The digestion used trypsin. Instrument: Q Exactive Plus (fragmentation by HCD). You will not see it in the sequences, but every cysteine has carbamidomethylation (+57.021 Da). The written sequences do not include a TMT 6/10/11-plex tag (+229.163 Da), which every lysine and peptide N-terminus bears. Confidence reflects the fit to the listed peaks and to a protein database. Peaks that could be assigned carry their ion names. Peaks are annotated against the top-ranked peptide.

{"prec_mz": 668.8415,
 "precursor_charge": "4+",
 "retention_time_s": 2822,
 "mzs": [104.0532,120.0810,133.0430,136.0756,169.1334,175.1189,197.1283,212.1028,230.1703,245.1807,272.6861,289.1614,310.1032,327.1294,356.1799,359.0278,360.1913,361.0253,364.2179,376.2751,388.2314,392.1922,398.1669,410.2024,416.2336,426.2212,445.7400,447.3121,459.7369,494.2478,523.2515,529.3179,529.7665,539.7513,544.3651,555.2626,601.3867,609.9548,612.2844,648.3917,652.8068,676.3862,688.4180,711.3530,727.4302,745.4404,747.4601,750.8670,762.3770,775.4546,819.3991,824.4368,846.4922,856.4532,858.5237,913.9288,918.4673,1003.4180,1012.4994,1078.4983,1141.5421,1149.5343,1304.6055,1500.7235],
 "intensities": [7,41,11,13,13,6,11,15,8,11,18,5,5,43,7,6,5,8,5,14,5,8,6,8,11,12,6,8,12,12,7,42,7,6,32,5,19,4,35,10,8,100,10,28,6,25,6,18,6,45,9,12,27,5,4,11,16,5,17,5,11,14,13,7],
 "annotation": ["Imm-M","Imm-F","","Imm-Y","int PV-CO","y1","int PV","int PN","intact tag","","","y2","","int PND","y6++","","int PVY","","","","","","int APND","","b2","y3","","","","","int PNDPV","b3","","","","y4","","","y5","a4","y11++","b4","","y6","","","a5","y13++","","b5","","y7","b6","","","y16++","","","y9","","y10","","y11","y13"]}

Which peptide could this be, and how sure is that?
GELFVAPNDPVYEGMIVGEHNR
Posterior probability: 0.99

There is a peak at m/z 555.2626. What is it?
m/z 555.2626 is labelled y4, which refers to the last 4 residues (EHNR), charge 1+.